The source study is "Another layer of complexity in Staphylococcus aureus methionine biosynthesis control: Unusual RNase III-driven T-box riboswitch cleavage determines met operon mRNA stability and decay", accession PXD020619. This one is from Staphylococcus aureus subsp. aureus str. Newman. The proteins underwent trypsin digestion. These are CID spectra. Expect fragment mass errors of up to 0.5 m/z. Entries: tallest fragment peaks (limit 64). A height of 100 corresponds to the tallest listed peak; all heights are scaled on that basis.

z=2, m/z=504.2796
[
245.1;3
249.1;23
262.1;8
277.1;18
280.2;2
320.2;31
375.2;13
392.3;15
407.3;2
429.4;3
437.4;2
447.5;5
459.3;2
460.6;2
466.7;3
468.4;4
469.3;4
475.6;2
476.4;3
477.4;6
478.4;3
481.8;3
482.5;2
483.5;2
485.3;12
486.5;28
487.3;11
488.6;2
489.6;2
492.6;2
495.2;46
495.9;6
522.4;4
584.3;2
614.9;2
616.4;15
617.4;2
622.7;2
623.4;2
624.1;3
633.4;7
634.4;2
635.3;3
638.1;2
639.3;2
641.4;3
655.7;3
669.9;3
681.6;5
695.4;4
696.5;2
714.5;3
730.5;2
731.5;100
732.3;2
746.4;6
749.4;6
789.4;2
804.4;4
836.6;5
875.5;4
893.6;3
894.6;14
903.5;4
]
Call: IYDLQLSR (98%)
Modified residues: none
Monoisotopic mass: 1006.5447 Da
Precursor error: -0.1 ppm
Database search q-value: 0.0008
Measured neutral mass: 1006.545 Da
Stretches of unproven order: L4-Q5, S7-R8
Interpreted peaks:
mz,ion
245.1,y2-NH3
249.1,a2
262.1,y2
277.1,b2
375.2,y3
392.3,b3
485.3,y4-H2O
495.2,p-H2O^2
616.4,y5
617.4,y5 M+1
633.4,b5
634.4,b5 M+1
714.5,y6-NH3
731.5,y6
732.3,y6 M+1
746.4,b6
894.6,y7